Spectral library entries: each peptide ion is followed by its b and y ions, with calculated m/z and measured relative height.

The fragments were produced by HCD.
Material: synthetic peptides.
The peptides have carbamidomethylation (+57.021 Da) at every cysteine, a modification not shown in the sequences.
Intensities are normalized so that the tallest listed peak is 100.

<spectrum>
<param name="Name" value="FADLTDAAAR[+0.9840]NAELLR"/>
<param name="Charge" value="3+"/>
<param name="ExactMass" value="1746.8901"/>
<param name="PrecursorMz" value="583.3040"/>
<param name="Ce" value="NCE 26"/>
<mz>175.119 219.113 288.203 301.187 334.140 358.208 401.287 436.751 447.224 472.270 507.788 530.330 543.307 548.271 574.273 601.367 609.791 651.344 663.298 715.410 734.336 765.400 805.373 872.495 876.410 943.532 1014.569 1085.606</mz>
<height>18.99 28.00 16.00 2.00 25.00 7.00 24.00 7.00 7.00 6.00 2.00 48.00 2.00 6.00 3.00 45.00 3.00 3.00 16.00 100.00 31.01 2.00 34.01 16.00 20.00 12.00 5.00 2.00</height>
<ann>"y_1" "b_2" "y_2" "y_5²⁺" "b_3" "y_6²⁺" "y_3" "y_7²⁺" "b_4" "y_8²⁺" "y_9²⁺" "y_4" "y_10²⁺" "b_5" "b_11²⁺" "y_5" "b_12²⁺" "y_12²⁺" "b_6" "y_6" "b_7" "y_14²⁺" "b_8" "y_7" "b_9" "y_8" "y_9" "y_10"</ann>
</spectrum>

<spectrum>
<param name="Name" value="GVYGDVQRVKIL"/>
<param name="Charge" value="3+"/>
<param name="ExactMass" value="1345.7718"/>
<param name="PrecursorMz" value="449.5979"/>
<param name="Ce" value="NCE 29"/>
<mz>132.102 157.097 245.186 320.160 373.281 378.758 428.292 472.349 485.806 514.317 595.848 628.450 719.336 756.509 855.577 970.604 1027.626</mz>
<height>9.00 35.01 25.00 1.00 7.00 3.00 15.00 1.00 11.00 75.00 100.00 7.00 6.00 11.00 6.00 6.00 9.00</height>
<ann>"y_1" "b_2" "y_2" "b_3" "y_3" "y_6²⁺" "y_7²⁺" "y_4" "y_8²⁺" "y_9²⁺" "y_10²⁺" "y_5" "b_7" "y_6" "y_7" "y_8" "y_9"</ann>
</spectrum>

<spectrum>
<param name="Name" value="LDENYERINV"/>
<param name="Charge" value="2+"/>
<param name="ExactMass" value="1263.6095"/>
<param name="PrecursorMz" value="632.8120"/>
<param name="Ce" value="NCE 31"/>
<mz>118.086 229.118 232.129 358.161 460.709 472.204 501.314 630.357 635.267 793.420 907.463 920.411 1033.495 1036.506 1147.538 1151.533</mz>
<height>6.00 100.00 26.00 20.00 14.00 10.00 34.01 83.98 8.00 71.00 87.99 39.99 16.00 81.01 10.00 77.00</height>
<ann>"y_1" "b_2" "y_2" "b_3" "b_7²⁺" "b_4" "y_4" "y_5" "b_5" "y_6" "y_7" "b_7" "b_8" "y_8" "b_9" "y_9"</ann>
</spectrum>

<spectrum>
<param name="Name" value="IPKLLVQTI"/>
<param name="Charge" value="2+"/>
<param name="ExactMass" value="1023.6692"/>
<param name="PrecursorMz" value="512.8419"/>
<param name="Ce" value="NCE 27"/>
<mz>132.102 211.144 233.150 332.741 339.239 361.208 396.771 447.295 452.323 456.300 460.277 565.407 573.361 664.476 686.445 792.534 814.540 893.582 911.592</mz>
<height>32.01 11.00 100.00 2.00 10.00 14.00 11.00 52.98 22.00 56.01 4.00 22.00 1.00 41.99 2.00 70.02 18.99 39.99 73.00</height>
<ann>"y_1" "b_2" "y_2" "b_6²⁺" "b_3" "y_3" "b_7²⁺" "b_8²⁺" "b_4" "y_8²⁺" "y_4" "b_5" "y_5" "b_6" "y_6" "b_7" "y_7" "b_8" "y_8"</ann>
</spectrum>

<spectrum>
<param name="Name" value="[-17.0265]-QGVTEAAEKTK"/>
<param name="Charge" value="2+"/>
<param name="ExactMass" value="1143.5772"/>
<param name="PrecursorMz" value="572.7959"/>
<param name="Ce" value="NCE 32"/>
<mz>147.113 169.061 248.160 268.129 324.190 369.177 376.255 388.711 439.235 488.769 498.219 505.298 517.280 569.257 576.335 640.294 647.372 769.336 776.415 877.463 998.479</mz>
<height>16.00 1.00 28.00 16.00 2.00 56.98 29.00 5.00 38.99 5.00 22.00 23.00 1.00 24.00 56.98 8.00 100.00 2.00 40.99 20.00 6.00</height>
<ann>"y_1" "b_2" "y_2" "b_3" "y_6²⁺" "b_4" "y_3" "y_7²⁺" "y_8²⁺" "y_9²⁺" "b_5" "y_4" "y_10²⁺" "b_6" "y_5" "b_7" "y_6" "b_8" "y_7" "y_8" "b_10"</ann>
</spectrum>

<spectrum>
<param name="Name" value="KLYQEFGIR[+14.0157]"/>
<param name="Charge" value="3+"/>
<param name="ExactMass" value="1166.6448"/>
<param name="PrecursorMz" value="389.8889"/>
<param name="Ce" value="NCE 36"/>
<mz>189.135 242.186 302.219 359.240 405.250 506.309 533.308 635.351 662.351</mz>
<height>54.00 8.00 13.00 100.00 12.00 31.01 1.00 5.00 3.00</height>
<ann>"y_1" "b_2" "y_2" "y_3" "b_3" "y_4" "b_4" "y_5" "b_5"</ann>
</spectrum>

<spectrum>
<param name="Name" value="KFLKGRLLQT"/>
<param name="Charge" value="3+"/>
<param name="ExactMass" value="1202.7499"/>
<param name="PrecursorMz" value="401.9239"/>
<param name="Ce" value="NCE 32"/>
<mz>120.066 276.171 365.740 389.255 422.282 478.824 538.335 542.853 687.415 815.510</mz>
<height>100.00 12.82 11.55 19.24 10.26 56.42 7.69 15.39 14.10 11.55</height>
<ann>"y_1" "b_2" "b_6²⁺" "b_3" "b_7²⁺" "b_8²⁺" "y_9²⁺" "b_9²⁺" "y_6" "y_7"</ann>
</spectrum>

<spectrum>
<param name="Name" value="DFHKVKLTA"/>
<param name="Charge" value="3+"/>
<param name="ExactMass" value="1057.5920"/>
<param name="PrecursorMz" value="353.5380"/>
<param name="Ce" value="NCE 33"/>
<mz>191.103 263.103 314.166 330.226 378.214 398.756 400.162 432.282 434.756 472.290 485.279 528.257 531.350 627.325 659.445 755.420</mz>
<height>100.00 9.00 4.00 3.00 21.00 73.00 60.01 27.00 15.00 14.00 5.00 23.00 14.00 18.01 18.01 3.00</height>
<ann>"y_2" "b_2" "b_5²⁺" "y_6²⁺" "b_6²⁺" "y_7²⁺" "b_3" "y_4" "b_7²⁺" "y_8²⁺" "b_8²⁺" "b_4" "y_5" "b_5" "y_6" "b_6"</ann>
</spectrum>

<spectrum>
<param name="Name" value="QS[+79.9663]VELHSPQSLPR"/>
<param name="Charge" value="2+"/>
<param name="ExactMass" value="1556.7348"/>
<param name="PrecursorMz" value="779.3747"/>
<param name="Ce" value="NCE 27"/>
<mz>175.119 272.172 385.256 461.249 472.288 517.791 582.312 631.846 697.399 784.431 921.490 1034.574 1163.617</mz>
<height>9.00 37.99 5.00 17.00 6.00 15.00 10.00 32.01 77.98 100.00 66.99 23.00 12.00</height>
<ann>"y_1" "y_2" "y_3" "y_8²⁺" "y_4" "y_9²⁺" "y_10²⁺" "y_11²⁺" "y_6" "y_7" "y_8" "y_9" "y_10"</ann>
</spectrum>

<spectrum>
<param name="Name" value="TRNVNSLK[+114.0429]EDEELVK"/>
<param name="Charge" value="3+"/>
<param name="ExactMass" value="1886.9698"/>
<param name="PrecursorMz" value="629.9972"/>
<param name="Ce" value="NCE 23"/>
<mz>147.113 246.181 293.159 336.675 359.265 471.267 488.308 514.286 552.283 578.807 585.310 608.825 617.350 636.321 652.341 672.342 700.842 732.377 765.363 785.426 821.905 861.420 871.439 1103.558 1156.607</mz>
<height>25.00 13.00 9.00 15.00 7.00 12.00 8.00 50.00 60.01 12.00 23.00 15.00 7.00 15.00 20.00 43.99 6.00 31.01 13.00 72.02 34.01 100.00 32.01 48.00 5.00</height>
<ann>"y_1" "y_2" "b_5²⁺" "b_6²⁺" "y_3" "b_4" "y_4" "b_8²⁺" "y_8²⁺" "b_9²⁺" "b_5" "y_9²⁺" "y_5" "b_10²⁺" "y_10²⁺" "b_6" "b_11²⁺" "y_6" "b_12²⁺" "b_7" "b_13²⁺" "y_7" "b_14²⁺" "y_8" "b_9"</ann>
</spectrum>

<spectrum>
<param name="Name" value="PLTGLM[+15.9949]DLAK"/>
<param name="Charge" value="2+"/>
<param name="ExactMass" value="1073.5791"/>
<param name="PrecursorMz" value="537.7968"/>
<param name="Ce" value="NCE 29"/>
<mz>147.113 211.144 218.150 312.192 331.234 432.728 446.261 482.297 593.296 706.380 744.360 763.402 857.444 864.450 977.534</mz>
<height>6.00 37.99 4.00 9.00 6.00 4.00 3.00 1.00 6.00 4.00 6.00 25.00 2.00 100.00 24.00</height>
<ann>"y_1" "b_2" "y_2" "b_3" "y_3" "y_8²⁺" "y_4" "b_5" "y_5" "y_6" "b_7" "y_7" "b_8" "y_8" "y_9"</ann>
</spectrum>

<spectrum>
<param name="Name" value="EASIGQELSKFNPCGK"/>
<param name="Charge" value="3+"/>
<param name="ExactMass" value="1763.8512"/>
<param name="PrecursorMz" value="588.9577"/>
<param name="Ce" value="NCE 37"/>
<mz>147.113 201.087 204.134 288.119 364.165 425.716 461.218 469.232 525.774 575.261 590.295 654.324 682.835 722.329 739.377 782.893 850.424 937.456 1050.540 1179.583 1364.663</mz>
<height>9.00 15.00 23.00 2.00 20.00 7.00 100.00 7.00 11.00 28.00 16.00 6.00 74.02 41.99 8.00 9.00 22.00 66.02 30.00 24.00 9.00</height>
<ann>"y_1" "b_2" "y_2" "b_3" "y_3" "y_7²⁺" "y_4" "y_8²⁺" "y_9²⁺" "y_5" "y_10²⁺" "y_11²⁺" "y_12²⁺" "y_6" "y_13²⁺" "y_14²⁺" "y_7" "y_8" "y_9" "y_10" "y_12"</ann>
</spectrum>